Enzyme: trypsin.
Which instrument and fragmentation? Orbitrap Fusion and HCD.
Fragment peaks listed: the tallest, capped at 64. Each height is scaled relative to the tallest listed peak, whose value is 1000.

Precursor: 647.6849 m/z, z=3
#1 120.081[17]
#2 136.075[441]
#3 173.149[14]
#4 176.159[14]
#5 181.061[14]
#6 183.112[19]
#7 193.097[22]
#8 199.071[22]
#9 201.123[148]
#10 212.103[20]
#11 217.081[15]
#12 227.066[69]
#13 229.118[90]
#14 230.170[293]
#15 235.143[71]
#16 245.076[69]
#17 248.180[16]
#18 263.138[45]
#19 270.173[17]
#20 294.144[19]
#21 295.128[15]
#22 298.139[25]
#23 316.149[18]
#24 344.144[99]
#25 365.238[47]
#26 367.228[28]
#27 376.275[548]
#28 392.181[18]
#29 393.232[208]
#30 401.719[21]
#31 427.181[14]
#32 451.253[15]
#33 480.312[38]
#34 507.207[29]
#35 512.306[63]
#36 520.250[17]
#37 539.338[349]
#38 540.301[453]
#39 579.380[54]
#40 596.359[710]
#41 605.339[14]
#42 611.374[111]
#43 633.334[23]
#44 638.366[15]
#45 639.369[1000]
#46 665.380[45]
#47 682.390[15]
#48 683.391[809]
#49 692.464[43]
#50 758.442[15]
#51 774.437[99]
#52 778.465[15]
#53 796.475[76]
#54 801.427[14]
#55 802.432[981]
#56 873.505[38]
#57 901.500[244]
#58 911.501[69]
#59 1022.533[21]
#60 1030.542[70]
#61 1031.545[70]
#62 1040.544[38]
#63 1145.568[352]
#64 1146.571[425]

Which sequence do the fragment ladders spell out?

The precursor at m/z 647.6849, charge 3+, has a neutral mass of 1940.033 Da.

The y ions, taken from the C-terminus, build up from water plus a proton (19.018):
y1 376.275: +357.257 = K(+229.16)
y2 539.338: +163.063 = Y
y3 596.359: +57.021 = G
y4 683.391: +87.032 = S
y5 796.475: +113.084 = L/I
y6 911.501: +115.026 = D
y7 1040.544: +129.043 = E
From the last y ion to the whole peptide (MH+): 900.50 = residues left unassigned

b series (read from the N-terminus; start 1.007, a proton):
b1 393.232: +392.225 = Y with the terminal +229.16
b2 540.301: +147.069 = F
b3 639.369: +99.068 = V
b4 802.432: +163.063 = Y
b5 901.500: +99.068 = V
b6 1030.542: +129.042 = E
b7 1145.568: +115.026 = D

Spectrum assigned to [TMT6plex]-YFVYVEDLSGYK[TMT6plex] (calc. 1940.034 Da). The ladders do not distinguish L from I.

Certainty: very strong, 99%
Ions assigned:
639.369	b3
802.432	b4
683.391	y4
596.359	y3
376.275	y1
540.301	b2
136.075	Imm-Y
1146.571	b7 M+1
1145.568	b7
539.338	y2
230.170	intact tag
901.500	b5
393.232	b1
201.123	LS internal
611.374	a3
344.144	VED internal
774.437	a4
229.118	VE internal
796.475	y5
235.143	VY-CO internal
1031.545	b6 M+1
1030.542	b6
245.076	ED internal
911.501	y6
227.066	ED-H2O internal
512.306	a2
365.238	a1
665.380	y4-H2O
263.138	VY internal
873.505	a5
1040.544	y7
507.207	YVED internal
298.139	DLS-H2O internal
1022.533	y7-H2O
183.112	LS-H2O internal
316.149	DLS internal
392.181	YVE internal
270.173	y2++
120.081	Imm-F
217.081	ED-CO internal
778.465	y5-H2O